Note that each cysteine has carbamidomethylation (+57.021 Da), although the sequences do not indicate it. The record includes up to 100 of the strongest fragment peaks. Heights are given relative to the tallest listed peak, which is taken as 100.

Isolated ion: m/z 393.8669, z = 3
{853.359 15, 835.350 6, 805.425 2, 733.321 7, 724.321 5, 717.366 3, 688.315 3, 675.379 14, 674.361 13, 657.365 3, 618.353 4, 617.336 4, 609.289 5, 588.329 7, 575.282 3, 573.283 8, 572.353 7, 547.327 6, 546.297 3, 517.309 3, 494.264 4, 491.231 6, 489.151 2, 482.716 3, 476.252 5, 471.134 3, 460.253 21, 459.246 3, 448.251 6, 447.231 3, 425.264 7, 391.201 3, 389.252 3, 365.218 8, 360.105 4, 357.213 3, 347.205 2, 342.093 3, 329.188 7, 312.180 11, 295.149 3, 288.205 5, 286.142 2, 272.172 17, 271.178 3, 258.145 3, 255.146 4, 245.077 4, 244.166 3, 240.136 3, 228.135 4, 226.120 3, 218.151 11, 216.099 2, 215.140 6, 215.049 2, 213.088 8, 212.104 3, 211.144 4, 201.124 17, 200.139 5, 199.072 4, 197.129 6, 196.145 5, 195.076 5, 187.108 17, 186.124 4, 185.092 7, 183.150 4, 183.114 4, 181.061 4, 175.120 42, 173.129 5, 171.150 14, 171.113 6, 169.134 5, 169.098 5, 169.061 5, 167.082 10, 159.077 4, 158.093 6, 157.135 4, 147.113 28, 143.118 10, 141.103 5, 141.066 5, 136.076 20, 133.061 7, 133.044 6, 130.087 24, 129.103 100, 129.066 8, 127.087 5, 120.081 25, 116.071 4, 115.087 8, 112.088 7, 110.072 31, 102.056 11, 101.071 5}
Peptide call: VVKEDDEFAK
Reliability: confident
Modifications: none | Formula: C52H82N12O19 | Calculated mass: 1178.5819 Da | Precursor error: -2.6 ppm | Bond coverage: 8 of 9 | From protein: Eukaryotic translation initiation factor 2 beta subunit (NCU04640, V5IMJ8) | Protein positions: 116-125 | Neutral mass: 1178.579 Da | Order not shown by the fragments: none
Labelled peaks: immonium E = 102.056, immonium F = 120.081, y1-H2O+ = 129.103, y1-NH3+ = 130.087, y1+ = 147.113, a2+ = 171.150, y3++ = 183.114, y2-H2O+ = 200.139, y2-NH3+ = 201.124, y2+ = 218.151, int EDD-H2O = 342.093, int VKE = 357.213, int EDD = 360.105, y3+ = 365.218, y4-H2O+ = 476.252, y8-NH3++ = 482.716, int EDDE = 489.151, y8++ = 491.231, y4+ = 494.264, y5+ = 609.289, y6+ = 724.321, y7-H2O+ = 835.350, y7+ = 853.359

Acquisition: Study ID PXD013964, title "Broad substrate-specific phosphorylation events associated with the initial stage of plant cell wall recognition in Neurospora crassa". Sample origin: Neurospora crassa. Sample details: strain: FGSC 2489; genotype: wild type; medium: Vogel's salts, pre-grown on 2% sucrose; treatment: D-xylose; dose: 2 mM; time: 2 minute. For digestion, trypsin was used. Measured on Q Exactive.